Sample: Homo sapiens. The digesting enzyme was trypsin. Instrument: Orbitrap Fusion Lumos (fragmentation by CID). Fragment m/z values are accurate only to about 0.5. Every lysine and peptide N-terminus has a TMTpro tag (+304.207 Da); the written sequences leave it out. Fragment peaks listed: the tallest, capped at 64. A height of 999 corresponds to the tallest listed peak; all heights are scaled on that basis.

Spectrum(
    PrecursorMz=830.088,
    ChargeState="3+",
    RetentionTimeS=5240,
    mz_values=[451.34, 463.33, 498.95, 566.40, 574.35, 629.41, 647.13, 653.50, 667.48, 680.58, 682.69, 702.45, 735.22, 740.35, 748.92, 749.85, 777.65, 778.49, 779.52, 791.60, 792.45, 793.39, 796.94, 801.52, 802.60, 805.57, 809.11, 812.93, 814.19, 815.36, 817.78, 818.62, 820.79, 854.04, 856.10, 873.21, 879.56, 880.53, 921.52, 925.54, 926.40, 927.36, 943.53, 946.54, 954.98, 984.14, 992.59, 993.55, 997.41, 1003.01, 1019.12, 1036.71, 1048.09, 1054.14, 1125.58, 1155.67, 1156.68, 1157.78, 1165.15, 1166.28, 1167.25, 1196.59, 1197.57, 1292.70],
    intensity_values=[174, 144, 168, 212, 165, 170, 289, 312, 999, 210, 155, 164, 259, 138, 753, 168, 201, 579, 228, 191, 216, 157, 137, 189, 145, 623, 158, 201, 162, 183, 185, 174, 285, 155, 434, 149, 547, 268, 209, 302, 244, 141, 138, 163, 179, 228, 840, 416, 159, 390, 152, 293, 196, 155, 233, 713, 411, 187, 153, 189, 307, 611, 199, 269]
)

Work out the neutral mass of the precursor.
2487.242 Da = 3 × (m/z − 1.00728).

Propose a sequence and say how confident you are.
FNPDFAEAHYLSYLNNLR
ID confidence: very strong, 99%
Alternatives: none

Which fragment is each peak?
667.48 b9^2, 992.59 y8, 748.92 b10^2, 1155.67 y9, 805.57 b11^2, 1196.59 b8, 778.49 b4, 879.56 y7, 856.10 y14^2, 993.55 y8 iso1, 1156.68 y9 iso1, 925.54 b5, 647.13 y10^2, 1292.70 y10, 880.53 y7 iso1, 1125.58 b7, 779.52 b4 iso1, 792.45 y6, 566.40 b2, 921.52 b13-H2O^2, 1197.57 b8 iso1, 629.41 y5, 682.69 y11^2, 1019.12 y17^2

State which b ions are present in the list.
b2, b4, b5, b7, b8, b9, b10 and b11.

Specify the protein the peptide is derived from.
Anaphase-promoting complex subunit 5 (ANAPC5, Q9UJX4), residues 246 to 263.